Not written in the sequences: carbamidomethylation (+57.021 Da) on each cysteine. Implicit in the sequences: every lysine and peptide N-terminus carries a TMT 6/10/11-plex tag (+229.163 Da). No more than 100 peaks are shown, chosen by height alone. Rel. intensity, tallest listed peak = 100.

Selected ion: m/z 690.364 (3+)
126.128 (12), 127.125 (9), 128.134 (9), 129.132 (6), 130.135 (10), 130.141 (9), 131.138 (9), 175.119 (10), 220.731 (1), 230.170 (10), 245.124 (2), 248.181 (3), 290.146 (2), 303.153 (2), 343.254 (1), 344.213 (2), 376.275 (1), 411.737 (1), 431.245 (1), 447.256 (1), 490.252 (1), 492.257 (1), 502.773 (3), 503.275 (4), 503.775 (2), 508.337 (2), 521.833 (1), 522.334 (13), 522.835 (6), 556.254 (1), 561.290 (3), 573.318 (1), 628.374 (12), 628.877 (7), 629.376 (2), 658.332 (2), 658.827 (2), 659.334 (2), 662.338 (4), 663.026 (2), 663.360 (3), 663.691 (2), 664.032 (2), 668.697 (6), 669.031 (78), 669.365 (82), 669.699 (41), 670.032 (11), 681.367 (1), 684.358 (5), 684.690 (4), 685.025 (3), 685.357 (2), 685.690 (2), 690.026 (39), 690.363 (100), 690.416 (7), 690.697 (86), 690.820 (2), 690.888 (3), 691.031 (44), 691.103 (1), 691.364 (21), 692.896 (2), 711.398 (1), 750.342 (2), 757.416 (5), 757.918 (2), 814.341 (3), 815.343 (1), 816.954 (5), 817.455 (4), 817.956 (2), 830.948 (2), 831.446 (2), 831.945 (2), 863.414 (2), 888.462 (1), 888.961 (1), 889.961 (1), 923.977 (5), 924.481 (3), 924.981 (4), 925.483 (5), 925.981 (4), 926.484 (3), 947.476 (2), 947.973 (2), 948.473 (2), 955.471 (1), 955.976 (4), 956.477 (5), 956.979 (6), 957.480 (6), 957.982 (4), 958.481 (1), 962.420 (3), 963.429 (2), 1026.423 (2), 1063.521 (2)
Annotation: y(1) +R (175.119), y(4) +FM(ox)S (556.254), y(6) +EE (814.341), y(8) +PD (1026.423), b(1) +N (344.213), b(2) +S (431.245), b(4) +AA (573.318), b(6)^2 +LK (522.334), b(8)^2 +PD (628.374), b(9)^2 +E (692.896), b(10)^2 +E (757.416), b(11)^2 +F (830.948), y(2)-17 (245.124), y(4)-64 (492.257), y(6)-64 (750.342), y(8)-64 (962.420), parent-64^3 (669.031), parent-18^3 (684.358), parent^3 (690.363), intact tag (230.170), reporter (126.128), reporter (127.125), reporter (128.134), reporter (129.132), reporter (130.135), reporter (130.141), reporter (131.138), b(6)^2 M+1 (522.835), b(8)^2 M+1 (628.877), b(8)^2 M+2 (629.376), parent-64^3 M+1 (669.365), parent-64^3 M+2 (669.699), parent-64^3 M+3 (670.032), parent-18^3 M+1 (684.690), parent-18^3 M+2 (685.025), parent-18^3 M+3 (685.357), parent^3 M+1 (690.697), parent^3 M+2 (691.031), parent^3 M+3 (691.364), b(10)^2 M+1 (757.918), y(6) M+1 (815.343), b(11)^2 M+1 (831.446), b(11)^2 M+2 (831.945), y(8)-64 M+1 (963.429)
Best candidate: NSAALKPDEEFM(ox)SR, almost certain, 99%
Formula: C83[13C]8H147N21[15N]2O29S
Calculated monoisotopic mass: 2068.0665 Da
Explained intensity: 77%
Bond coverage: 9 of 13
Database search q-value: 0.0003
Measured neutral mass: 2068.070 Da
Stretches of unproven order: L5-K6, P7-D8, M12-S13

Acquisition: The sample was taken from Oceanidesulfovibrio marinus. Sample details: run type: fraction series; strain: CS1; material: cells. Proteolytic enzyme: trypsin. Recorded with HCD fragmentation (instrument: Q Exactive Plus).